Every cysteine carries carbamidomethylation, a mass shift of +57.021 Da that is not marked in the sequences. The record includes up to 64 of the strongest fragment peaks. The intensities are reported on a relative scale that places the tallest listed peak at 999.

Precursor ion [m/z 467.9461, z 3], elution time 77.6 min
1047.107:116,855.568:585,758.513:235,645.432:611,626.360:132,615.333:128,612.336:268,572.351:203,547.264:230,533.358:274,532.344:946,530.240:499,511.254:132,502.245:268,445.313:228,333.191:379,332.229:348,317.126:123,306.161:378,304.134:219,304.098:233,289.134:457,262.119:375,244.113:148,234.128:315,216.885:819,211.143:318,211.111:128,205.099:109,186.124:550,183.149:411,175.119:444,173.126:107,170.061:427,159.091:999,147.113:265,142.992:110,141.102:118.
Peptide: WFGGVPLISLGKK (0.99)
Bonds covered: 7 of 12
From protein: NADH dehydrogenase [ubiquinone] 1 alpha subcomplex subunit 9, mitochondrial (NDUFA9, P34943)
Residues whose order the peaks leave open: W1-V5, G11-K12
Peak identities:
* 147.113 = y1
* 159.091 = imm W
* 262.119 = internal FGG
* 306.161 = a2
* 332.229 = y3
* 445.313 = y4
* 532.344 = y5
* 547.264 = b5
* 645.432 = y6
* 758.513 = y7
* 855.568 = y8

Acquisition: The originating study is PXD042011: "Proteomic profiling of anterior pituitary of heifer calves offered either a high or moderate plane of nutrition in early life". The analysed material came from Bos taurus. Experimental condition: material: anterior pituitary; time: 21 weeks of age. Digestion enzyme: trypsin. Run on Q Exactive HF, fragmented with HCD.